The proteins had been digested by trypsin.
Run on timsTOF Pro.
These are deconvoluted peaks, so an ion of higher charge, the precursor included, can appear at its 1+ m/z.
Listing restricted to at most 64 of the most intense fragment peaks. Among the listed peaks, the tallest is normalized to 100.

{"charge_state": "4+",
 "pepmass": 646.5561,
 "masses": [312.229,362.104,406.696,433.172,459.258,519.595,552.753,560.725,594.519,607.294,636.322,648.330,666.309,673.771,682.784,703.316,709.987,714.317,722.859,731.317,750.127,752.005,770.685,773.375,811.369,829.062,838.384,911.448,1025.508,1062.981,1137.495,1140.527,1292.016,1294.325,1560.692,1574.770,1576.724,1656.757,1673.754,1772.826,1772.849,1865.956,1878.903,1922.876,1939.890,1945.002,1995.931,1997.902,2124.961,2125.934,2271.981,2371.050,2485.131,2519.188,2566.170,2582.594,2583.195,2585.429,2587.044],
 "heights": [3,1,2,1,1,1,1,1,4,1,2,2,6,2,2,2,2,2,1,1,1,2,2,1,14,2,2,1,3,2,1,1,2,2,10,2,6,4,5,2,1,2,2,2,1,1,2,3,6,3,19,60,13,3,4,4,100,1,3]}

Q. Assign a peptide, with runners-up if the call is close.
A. VLVM[Oxidation]EGAGHPC[Carbamidomethyl]YLDK[hydroxyisobutyryl]PDEWHK
Reliability: good, 90%

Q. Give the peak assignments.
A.
mz,ion
312.229,b3+
433.172,int VM[Oxidation]EG
459.258,b4+
714.317,y5+
773.375,b8+
811.369,y6+
1025.508,y7+
1062.981,y17++
1140.527,y8+
1576.724,y11+
1656.757,y12-NH3+
1673.754,y12+
1772.826,b15+
1995.931,y16+
2124.961,y17+
2271.981,y18+
2371.050,y19+
2583.195,precursor+

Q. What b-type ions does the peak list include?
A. b3, b4, b8 and b15.